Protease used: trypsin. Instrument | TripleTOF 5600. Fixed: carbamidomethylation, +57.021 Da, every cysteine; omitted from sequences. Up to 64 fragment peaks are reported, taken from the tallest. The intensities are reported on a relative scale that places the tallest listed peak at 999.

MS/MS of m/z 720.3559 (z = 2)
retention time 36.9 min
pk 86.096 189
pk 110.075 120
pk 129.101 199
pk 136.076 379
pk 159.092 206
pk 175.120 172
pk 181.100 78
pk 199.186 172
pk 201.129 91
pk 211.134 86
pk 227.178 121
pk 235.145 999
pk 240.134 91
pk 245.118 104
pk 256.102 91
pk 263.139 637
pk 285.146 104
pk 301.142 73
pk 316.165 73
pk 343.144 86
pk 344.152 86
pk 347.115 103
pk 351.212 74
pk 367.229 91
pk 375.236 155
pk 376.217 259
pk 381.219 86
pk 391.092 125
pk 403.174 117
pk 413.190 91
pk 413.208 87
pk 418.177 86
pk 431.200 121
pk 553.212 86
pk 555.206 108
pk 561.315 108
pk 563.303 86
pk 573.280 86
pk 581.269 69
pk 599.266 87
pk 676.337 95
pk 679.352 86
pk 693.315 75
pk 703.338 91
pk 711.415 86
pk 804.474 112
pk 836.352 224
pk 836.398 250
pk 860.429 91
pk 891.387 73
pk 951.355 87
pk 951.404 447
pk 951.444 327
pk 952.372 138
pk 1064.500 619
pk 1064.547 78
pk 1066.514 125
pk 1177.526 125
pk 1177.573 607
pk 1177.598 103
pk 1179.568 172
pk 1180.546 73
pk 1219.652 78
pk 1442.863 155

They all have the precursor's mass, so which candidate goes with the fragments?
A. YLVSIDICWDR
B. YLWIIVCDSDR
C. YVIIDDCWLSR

Result: C, YVIIDDCWLSR. Number of matched b and y ions: 3 for A, 1 for B and 8 for C.

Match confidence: 0.99
Labelled peaks: 86.096 immonium L/I | 136.076 immonium Y | 159.092 immonium W | 175.120 y1+ | 227.178 internal-II | 235.145 a2+ | 263.139 b2+ | 375.236 y3+ | 376.217 b3+ | 391.092 internal-DDC | 561.315 y4+ | 703.338 y5-H2O+ | 951.404 y7+ | 1064.500 y8+ | 1177.573 y9+